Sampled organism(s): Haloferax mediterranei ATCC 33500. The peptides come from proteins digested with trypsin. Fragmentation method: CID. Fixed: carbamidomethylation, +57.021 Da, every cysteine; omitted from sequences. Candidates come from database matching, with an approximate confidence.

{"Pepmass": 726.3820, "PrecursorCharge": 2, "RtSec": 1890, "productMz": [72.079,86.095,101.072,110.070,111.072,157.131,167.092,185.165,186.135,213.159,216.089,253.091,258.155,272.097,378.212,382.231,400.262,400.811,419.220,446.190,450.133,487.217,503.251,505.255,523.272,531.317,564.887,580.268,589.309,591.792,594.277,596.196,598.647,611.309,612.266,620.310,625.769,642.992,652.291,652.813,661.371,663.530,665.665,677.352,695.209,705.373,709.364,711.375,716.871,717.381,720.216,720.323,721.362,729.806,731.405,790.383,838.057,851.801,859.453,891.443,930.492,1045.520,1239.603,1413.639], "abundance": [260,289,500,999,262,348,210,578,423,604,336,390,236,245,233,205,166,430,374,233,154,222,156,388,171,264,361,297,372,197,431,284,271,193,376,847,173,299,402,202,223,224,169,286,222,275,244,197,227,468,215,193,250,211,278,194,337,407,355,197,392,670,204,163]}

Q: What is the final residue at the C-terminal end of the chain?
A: Arginine, R.

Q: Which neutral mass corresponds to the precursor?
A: 1450.749 Da, which is the difference m/z − 1.00728 multiplied by 2.

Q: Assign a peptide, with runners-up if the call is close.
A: VLGHDAQAESVAVR
Assignment confidence: very strong

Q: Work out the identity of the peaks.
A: 72.079 -> imm. V; 86.095 -> imm. L/I; 101.072 -> imm. Q; 110.070 -> imm. H; 111.072 -> imm. H 13C; 185.165 -> a2; 213.159 -> b2; 523.272 -> y10^2+; 531.317 -> y5; 591.792 -> y11^2+; 611.309 -> y12-H2O^2+; 620.310 -> y12^2+; 717.381 -> p-H2O^2+; 721.362 -> b7; 731.405 -> y7; 859.453 -> y8; 930.492 -> y9; 1045.520 -> y10; 1239.603 -> y12

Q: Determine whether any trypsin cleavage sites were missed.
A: Count: 0.

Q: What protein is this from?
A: ABC transporter ATP-binding protein (ccmA, I3R8X5), residues 77 to 90.

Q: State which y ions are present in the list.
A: y5, y7, y8, y9, y10, y11 and y12.

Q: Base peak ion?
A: That peak, m/z 110.070, is imm. H: the immonium ion of histidine.